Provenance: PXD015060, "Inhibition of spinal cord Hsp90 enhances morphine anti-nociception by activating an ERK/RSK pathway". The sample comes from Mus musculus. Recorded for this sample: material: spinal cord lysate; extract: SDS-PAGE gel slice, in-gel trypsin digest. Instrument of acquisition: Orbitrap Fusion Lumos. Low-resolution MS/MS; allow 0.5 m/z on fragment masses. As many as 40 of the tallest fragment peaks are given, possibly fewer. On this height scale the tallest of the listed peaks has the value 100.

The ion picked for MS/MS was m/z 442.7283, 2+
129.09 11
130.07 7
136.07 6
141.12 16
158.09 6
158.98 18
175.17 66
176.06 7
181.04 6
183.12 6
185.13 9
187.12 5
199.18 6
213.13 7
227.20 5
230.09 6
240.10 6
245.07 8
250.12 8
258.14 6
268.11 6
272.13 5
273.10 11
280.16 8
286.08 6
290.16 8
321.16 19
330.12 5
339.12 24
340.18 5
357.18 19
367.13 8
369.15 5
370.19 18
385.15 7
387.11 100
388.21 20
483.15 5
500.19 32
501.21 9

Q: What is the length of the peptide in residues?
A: Length: 8 residues.

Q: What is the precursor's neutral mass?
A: Using (m/z − 1.00728) × 2, the mass is 883.442 Da.

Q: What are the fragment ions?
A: y1 = 175.17, y2 = 290.16, y3 = 387.11, y4 = 500.19, b2 = 199.18, b3 = 286.08, b4 = 385.15, y1-NH3 = 158.09, y2-H2O = 272.13, y2-NH3 = 273.10, y3-H2O = 369.15, y3-NH3 = 370.19, b2-H2O = 181.04, b3-H2O = 268.11, b4-H2O = 367.13, a3 = 258.14, a4 = 357.18, y3 isotope = 388.21, y4 isotope = 501.21

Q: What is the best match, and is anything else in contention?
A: (pyro)-QSSVIPDR
ID confidence: confident

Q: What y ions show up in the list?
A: y1, y2, y3 and y4.

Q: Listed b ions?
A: b2, b3 and b4.

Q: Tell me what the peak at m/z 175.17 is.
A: m/z: 175.17 | Ion: y1 | Description: the last residue (R), charge 1+

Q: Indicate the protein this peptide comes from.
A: Pyridoxine-5'-phosphate oxidase (Pnpo, Q91XF0), residues 174 to 181.